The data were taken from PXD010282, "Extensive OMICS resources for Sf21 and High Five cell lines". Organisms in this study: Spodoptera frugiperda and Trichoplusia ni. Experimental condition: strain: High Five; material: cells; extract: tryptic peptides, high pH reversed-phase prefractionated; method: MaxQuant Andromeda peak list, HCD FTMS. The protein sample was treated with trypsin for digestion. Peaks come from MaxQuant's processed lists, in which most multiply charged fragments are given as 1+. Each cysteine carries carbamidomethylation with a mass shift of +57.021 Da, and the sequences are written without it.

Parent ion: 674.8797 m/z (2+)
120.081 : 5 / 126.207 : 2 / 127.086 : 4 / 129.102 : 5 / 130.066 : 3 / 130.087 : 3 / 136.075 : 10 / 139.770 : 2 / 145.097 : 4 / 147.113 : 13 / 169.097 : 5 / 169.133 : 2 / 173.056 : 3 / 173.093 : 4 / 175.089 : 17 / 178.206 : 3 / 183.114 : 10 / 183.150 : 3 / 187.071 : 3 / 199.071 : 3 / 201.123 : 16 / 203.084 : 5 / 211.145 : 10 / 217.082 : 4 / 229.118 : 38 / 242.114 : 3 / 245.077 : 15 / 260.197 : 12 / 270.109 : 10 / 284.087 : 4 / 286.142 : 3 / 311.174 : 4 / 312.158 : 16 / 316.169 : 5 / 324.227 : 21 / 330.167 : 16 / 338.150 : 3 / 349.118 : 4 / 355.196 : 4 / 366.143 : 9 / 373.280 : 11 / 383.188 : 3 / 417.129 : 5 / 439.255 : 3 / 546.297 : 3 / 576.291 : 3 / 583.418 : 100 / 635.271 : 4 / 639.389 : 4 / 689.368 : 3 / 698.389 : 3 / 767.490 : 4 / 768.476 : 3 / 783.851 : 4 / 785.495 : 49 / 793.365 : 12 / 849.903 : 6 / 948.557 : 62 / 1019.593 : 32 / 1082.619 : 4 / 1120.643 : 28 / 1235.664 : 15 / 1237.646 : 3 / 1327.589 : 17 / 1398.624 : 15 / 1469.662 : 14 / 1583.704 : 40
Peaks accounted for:
y5	583.418
y7	948.557
y6	785.495
b2	229.118
y8	1019.593
y9	1120.643
internal PLL	324.227
a2	201.123
b3-H2O	312.158
b3	330.167
y10	1235.664
y1	147.113
y2	260.197
y3	373.280
internal PL	211.145
imm Y	136.075
internal YW[Oxidation]	366.143
y1-H2O	129.102
internal DT	217.082
internal TA-CO	145.097
internal TA	173.093
internal DT-H2O	199.071
internal PL-CO	183.150
y1-NH3	130.087
internal YW[Oxidation]-CO	338.150
Potential peptides:
- LDTAYW[Oxidation]PLLLK - 0.90
Modifications: oxidation on W6; Precursor error: +0.7 ppm; Observed mass: 1347.745 Da; Residues whose order the peaks leave open: P7-L8